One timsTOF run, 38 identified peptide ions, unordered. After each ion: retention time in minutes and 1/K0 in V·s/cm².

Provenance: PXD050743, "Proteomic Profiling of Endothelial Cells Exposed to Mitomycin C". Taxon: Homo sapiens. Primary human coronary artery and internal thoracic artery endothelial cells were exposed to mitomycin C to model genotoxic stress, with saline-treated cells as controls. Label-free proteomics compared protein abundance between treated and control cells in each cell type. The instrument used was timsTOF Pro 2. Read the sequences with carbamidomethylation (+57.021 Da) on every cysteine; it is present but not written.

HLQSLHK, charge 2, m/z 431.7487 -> 1/K0 0.809, RT 5.7 min
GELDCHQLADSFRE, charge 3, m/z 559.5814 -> 1/K0 0.806, RT 25.7 min
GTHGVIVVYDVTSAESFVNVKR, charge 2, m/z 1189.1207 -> 1/K0 1.386, RT 45.0 min
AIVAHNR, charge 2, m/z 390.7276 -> 1/K0 0.783, RT 5.2 min
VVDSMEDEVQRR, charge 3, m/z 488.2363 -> 1/K0 0.805, RT 12.7 min
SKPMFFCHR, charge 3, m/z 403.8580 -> 1/K0 0.724, RT 13.4 min
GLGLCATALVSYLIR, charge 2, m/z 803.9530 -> 1/K0 1.095, RT 62.2 min
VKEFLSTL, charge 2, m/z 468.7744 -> 1/K0 0.823, RT 35.6 min
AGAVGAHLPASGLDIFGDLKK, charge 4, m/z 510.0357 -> 1/K0 0.843, RT 47.7 min
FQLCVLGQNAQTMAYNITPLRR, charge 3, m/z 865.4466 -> 1/K0 1.071, RT 54.0 min
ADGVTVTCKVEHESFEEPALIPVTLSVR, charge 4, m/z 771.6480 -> 1/K0 1.055, RT 51.3 min
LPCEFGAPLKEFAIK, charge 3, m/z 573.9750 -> 1/K0 0.829, RT 48.4 min
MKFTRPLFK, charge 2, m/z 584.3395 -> 1/K0 0.920, RT 20.9 min
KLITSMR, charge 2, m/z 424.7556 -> 1/K0 0.820, RT 10.8 min
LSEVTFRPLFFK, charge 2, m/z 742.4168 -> 1/K0 1.063, RT 50.4 min
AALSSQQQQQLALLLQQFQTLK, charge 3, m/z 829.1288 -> 1/K0 1.084, RT 61.2 min
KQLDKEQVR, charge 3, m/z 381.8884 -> 1/K0 0.736, RT 5.7 min
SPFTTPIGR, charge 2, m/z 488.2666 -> 1/K0 0.840, RT 23.7 min
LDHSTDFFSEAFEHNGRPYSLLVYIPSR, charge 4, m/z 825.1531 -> 1/K0 1.017, RT 56.9 min
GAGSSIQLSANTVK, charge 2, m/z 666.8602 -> 1/K0 1.034, RT 19.4 min
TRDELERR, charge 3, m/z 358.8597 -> 1/K0 0.695, RT 5.6 min
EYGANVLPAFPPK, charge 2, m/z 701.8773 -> 1/K0 1.046, RT 33.7 min
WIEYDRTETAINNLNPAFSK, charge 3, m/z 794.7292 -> 1/K0 0.921, RT 42.5 min
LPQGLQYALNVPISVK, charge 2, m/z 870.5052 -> 1/K0 1.122, RT 53.8 min
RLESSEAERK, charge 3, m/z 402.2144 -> 1/K0 0.753, RT 5.2 min
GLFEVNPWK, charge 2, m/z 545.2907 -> 1/K0 0.878, RT 45.6 min
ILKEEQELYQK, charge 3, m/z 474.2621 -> 1/K0 0.790, RT 15.1 min
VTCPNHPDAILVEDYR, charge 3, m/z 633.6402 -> 1/K0 0.860, RT 27.1 min
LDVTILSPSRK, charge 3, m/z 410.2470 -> 1/K0 0.762, RT 28.8 min
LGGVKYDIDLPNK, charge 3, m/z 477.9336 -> 1/K0 0.808, RT 28.5 min
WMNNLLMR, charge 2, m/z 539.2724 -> 1/K0 0.917, RT 40.5 min
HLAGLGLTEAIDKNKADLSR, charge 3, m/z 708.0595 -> 1/K0 0.987, RT 29.1 min
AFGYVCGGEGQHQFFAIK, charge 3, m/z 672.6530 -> 1/K0 0.942, RT 39.5 min
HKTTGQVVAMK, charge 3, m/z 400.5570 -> 1/K0 0.786, RT 7.2 min
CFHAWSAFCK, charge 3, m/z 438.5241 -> 1/K0 0.803, RT 26.9 min
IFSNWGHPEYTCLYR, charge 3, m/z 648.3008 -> 1/K0 0.918, RT 37.6 min
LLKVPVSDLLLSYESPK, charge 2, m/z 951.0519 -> 1/K0 1.189, RT 54.0 min
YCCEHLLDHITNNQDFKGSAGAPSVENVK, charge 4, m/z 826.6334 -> 1/K0 1.071, RT 31.4 min